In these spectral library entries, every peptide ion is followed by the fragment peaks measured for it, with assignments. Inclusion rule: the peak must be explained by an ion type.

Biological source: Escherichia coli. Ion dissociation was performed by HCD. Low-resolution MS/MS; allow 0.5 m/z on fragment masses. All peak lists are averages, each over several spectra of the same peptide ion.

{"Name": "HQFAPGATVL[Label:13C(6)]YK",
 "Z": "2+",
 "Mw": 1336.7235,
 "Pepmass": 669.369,
 "peak_list": [[248.22, 13, "b2-H2O"], [249.11, 37, "b2-NH3"], [266.16, 57, "b2"], [395.26, 13, "b3-H2O"], [413.31, 22, "b3"], [427.74, 16, "y8++"], [429.33, 29, "y3"], [484.28, 34, "b4"], [485.18, 12, "b4 isotope"], [528.47, 8, "y4"], [600.85, 5, "y11++"], [629.46, 10, "y5"], [660.28, 9, "p-H2O++"], [709.33, 18, "b7"], [757.43, 9, "y7"], [782.54, 5, "a8"], [792.44, 17, "b8-H2O"], [810.38, 9, "b8"], [854.58, 100, "y8"], [855.59, 14, "y8 isotope"], [909.53, 30, "b9"], [910.59, 8, "b9 isotope"], [925.62, 46, "y9"], [926.68, 6, "y9 isotope"], [1072.68, 86, "y10"], [1073.61, 27, "y10 isotope"], [1183.74, 16, "y11-NH3"], [1184.66, 7, "y11-NH3 isotope"], [1200.70, 12, "y11"], [1201.71, 9, "y11 isotope"]]}
Confidence: confident, 99%